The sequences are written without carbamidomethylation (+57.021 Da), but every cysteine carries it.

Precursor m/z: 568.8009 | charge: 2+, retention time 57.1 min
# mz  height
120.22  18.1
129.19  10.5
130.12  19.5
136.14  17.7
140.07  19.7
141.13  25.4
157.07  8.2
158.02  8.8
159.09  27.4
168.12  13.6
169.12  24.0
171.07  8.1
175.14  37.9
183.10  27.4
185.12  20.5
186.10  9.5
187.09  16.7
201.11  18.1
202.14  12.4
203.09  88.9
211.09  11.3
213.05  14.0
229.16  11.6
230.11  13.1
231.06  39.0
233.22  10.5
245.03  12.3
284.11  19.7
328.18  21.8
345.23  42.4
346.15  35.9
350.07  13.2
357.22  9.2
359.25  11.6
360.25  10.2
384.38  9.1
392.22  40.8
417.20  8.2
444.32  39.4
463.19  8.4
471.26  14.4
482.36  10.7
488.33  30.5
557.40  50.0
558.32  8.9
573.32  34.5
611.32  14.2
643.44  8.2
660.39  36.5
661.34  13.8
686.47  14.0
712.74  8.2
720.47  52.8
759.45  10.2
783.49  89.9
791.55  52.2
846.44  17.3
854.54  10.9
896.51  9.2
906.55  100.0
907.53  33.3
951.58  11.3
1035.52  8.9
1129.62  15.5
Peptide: TEDAYLVGLR
Match probability: 99%
Runners-up: none
Error: -0.1 ppm
Explained intensity: 42%
Cleavages seen: 8 of 9
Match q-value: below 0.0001
Fragment assignments: imm Y (136.14); y1-18 (157.07); y1 (175.14); a2 (203.09); b2-18 (213.05); b2 (231.06); b3-18 or y3-17 (328.18); y3 (345.23); b4 (417.20); y4 (444.32); y5 (557.40); y5 M+1 (558.32); y6 (720.47); y7 (791.55); y8 (906.55); y8 M+1 (907.53); y9 (1035.52)

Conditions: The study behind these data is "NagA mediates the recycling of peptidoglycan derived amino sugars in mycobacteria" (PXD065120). Sample origin: Mycolicibacterium smegmatis. Sample conditions: material: whole cells; medium: Middlebrook 7H9; time: mid-exponential phase (OD600 0.8); genotype: wild type. Proteolytic enzyme: trypsin. Instrument of acquisition: Orbitrap Fusion. MS2 resolution: low (0.5 m/z tolerance).